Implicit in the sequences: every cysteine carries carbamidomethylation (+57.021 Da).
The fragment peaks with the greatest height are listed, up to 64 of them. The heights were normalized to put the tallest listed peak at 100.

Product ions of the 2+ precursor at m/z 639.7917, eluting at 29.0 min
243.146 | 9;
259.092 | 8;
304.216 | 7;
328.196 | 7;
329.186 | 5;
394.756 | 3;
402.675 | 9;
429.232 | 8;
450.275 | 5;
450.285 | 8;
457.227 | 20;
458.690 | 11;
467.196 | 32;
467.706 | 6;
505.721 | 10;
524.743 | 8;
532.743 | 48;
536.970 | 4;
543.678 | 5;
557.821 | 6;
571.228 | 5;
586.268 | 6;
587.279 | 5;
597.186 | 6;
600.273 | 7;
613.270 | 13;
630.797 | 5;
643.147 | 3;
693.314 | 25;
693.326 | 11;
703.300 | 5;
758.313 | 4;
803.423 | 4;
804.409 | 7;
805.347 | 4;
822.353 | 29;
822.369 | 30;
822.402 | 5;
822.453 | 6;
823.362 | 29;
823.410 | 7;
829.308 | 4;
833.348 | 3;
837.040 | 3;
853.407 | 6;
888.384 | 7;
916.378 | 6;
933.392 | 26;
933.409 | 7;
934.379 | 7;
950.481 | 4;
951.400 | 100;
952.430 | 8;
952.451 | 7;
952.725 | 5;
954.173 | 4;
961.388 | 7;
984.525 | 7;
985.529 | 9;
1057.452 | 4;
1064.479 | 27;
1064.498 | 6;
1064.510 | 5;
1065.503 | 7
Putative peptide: VDLEKS[+79.9663]AKT[+79.9663]K (prob. 90%)
Modifications: phosphorylation on S6 and phosphorylation on T9
Precursor mass error: +1.5 ppm
Bond coverage: 4 of 9
Protein's organism: Homo sapiens
Ions assigned:
951.400	y_7
532.743	y_8 2+
467.196	y_7-H2O 2+
823.362	b_7
822.353	y_6
1064.479	y_8
933.392	y_7-H2O
457.227	b_4
402.675	y_6-H2O 2+
429.232	a_4
805.347	b_7-H2O

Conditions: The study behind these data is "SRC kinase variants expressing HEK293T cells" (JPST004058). The sample was sourced from Homo sapiens. Sample conditions: strain: HEK293T; material: cell lysate; extract: TiO2 phosphopeptide enrichment. Digestion: trypsin.